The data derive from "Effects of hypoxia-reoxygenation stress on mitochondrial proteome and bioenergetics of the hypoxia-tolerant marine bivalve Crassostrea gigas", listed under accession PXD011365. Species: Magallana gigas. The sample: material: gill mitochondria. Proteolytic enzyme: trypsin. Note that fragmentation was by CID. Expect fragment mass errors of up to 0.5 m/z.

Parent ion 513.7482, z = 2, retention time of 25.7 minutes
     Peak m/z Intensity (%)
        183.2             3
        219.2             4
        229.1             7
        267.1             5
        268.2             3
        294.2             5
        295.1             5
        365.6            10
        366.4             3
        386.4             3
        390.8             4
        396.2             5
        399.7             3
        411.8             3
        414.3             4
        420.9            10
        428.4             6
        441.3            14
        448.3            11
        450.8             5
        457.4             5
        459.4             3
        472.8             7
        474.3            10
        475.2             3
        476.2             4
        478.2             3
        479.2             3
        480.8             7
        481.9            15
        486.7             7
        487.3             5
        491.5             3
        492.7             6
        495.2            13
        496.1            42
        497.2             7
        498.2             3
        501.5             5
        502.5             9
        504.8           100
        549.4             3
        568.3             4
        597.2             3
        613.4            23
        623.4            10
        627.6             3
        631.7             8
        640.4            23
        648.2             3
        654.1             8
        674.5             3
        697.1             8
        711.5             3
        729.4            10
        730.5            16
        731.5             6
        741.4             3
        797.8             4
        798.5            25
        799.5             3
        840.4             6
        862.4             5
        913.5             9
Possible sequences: {"LDGQTAFM(ox)K": "confident"}
Formula: C44H71N11O15S | Error: -3.2 ppm | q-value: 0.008 | Measured neutral mass: 1025.482 Da
Assignments:
294.2  y2+
441.3  y3+
613.4  y5+
741.4  y6+
798.5  y7+
913.5  y8+
229.1  b2+
414.3  b4+
448.3  y8-H2O++
396.2  b4-H2O+
568.3  b6-H2O+
862.4  b8-H2O+
487.3  a5+
504.8  parent-H2O++
799.5  y7+ isotope